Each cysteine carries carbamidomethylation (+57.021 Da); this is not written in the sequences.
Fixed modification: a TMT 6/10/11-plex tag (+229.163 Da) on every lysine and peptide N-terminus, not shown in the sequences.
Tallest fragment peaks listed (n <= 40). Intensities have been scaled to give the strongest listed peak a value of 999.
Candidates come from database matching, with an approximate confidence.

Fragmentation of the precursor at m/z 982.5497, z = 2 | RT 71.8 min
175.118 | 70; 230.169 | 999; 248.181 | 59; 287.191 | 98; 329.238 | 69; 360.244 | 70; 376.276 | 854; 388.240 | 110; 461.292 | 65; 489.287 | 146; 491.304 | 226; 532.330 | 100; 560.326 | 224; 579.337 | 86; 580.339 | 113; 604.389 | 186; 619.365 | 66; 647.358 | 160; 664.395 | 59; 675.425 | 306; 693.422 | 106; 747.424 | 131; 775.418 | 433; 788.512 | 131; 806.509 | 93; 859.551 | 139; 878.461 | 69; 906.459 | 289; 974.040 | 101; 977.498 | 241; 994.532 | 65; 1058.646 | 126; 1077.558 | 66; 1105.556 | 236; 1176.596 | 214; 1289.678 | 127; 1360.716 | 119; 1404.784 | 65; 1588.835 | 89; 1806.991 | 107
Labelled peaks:
y1 +K	376.28
y2 +D	491.30
y3 +L	604.39
y4 +A	675.43
y5 +L	788.51
y6 +A	859.55
y8 +AQ	1058.65
y11 +SQM	1404.78
b1 +G	287.19
b2 +T	388.24
b3 +T	489.29
b4 +A	560.33
b5 +S	647.36
b6 +Q	775.42
b7 +M	906.46
b8 +A	977.50
b9 +Q	1105.56
b10 +A	1176.60
b11 +L	1289.68
b12 +A	1360.72
b14 +LD	1588.84
a2	360.24
a3	461.29
a4	532.33
a5	619.37
a6	747.42
a7	878.46
a9	1077.56
prec-NH3++	974.04
tag ion	230.17
ID: GTTASQMAQALALDK [0.99]
Calculated mass: 1963.0814 Da | Bond coverage: 14 of 14 | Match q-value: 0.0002 | Observed mass: 1963.085 Da | Residues whose order the peaks leave open: none

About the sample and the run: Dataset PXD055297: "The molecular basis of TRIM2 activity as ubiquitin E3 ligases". The study's record names Homo sapiens and Mus musculus. The sample: method: TMT isobaric labelling, high pH reversed-phase fractionation, nanoLC-MS/MS DDA; fraction: fraction 3. Protease used: trypsin. How were the ions fragmented? By HCD.